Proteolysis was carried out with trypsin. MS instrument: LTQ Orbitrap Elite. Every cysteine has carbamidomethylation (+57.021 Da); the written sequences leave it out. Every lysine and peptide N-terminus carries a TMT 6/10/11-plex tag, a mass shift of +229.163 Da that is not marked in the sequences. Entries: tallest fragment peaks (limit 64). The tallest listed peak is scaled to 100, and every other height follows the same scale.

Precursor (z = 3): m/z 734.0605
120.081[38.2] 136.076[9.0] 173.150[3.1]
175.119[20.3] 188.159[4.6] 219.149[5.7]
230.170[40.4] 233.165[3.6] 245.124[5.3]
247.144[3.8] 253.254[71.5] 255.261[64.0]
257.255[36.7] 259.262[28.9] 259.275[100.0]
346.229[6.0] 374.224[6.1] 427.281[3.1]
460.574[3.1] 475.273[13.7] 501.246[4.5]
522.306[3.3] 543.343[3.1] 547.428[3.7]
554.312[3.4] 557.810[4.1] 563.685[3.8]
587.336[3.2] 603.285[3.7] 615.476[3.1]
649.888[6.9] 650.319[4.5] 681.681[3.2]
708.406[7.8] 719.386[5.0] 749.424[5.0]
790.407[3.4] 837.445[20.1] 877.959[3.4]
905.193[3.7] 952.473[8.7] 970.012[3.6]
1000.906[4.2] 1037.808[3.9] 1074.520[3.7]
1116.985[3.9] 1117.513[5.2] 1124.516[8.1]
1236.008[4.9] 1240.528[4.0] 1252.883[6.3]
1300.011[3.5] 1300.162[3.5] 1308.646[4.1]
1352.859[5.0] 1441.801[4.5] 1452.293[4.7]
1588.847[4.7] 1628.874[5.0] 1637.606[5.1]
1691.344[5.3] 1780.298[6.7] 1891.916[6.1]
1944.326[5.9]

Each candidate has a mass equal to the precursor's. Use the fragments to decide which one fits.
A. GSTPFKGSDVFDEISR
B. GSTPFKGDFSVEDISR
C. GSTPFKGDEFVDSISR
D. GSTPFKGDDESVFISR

Candidate D: GSTPFKGDDESVFISR.

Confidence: 99%
Matched peaks:
* 120.081 = imm(F)
* 175.119 = y1
* 230.170 = cleaved tag
* 245.124 = y2-NH3
* 346.229 = a2
* 374.224 = b2
* 475.273 = b3
* 522.306 = y4
* 554.312 = b4-H2O
* 708.406 = y6
* 719.386 = b5
* 790.407 = b11^2
* 837.445 = y7
* 952.473 = y8
* 970.012 = b14^2
* 1124.516 = y10
* 1628.874 = y12